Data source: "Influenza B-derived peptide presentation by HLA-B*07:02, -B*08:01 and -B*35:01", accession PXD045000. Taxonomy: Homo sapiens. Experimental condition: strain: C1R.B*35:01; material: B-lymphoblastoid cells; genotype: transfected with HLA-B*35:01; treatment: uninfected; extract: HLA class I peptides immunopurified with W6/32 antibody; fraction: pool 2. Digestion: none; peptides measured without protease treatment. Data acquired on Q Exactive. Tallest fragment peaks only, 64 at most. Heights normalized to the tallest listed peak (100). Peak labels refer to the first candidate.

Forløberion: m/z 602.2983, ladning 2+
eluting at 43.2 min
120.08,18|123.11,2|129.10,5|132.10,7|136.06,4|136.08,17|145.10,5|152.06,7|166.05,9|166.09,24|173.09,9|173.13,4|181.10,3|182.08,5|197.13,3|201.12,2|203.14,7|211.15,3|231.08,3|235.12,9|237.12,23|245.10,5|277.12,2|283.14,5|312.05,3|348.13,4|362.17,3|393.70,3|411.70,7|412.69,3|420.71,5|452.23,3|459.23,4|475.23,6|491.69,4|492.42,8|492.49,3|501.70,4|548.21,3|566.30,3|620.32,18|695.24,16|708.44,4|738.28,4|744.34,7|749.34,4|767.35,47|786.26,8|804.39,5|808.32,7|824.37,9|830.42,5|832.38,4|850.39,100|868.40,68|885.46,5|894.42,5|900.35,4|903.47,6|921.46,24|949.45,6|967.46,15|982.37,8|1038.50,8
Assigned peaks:
120.08	Imm-F
166.09	y1
173.13	int. TV-CO
201.12	int. TV
211.15	int. PL
235.12	b2
237.12	y2
475.23	b10-H2O 2+
620.32	b7
749.34	b8-H2O
767.35	b8
850.39	b9-H2O
868.40	b9
903.47	b10-CH4SO
949.45	b10-H2O
967.46	b10
1038.50	b11
Proposed sequence: HPLTGGGM(ox)TVAF
Certainty: 0.99
Runners-up: none
PTMs: oxidation on M8
Chemical formula: C53H82N14O16S
Monoisotopic mass: 1202.5754 Da
Precursor error: +5.5 ppm
Share of listed intensity explained: 57%
Backbone bonds with an ion: 6 of 11
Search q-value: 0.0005
Order taken from the database: H1-P2, L3-G7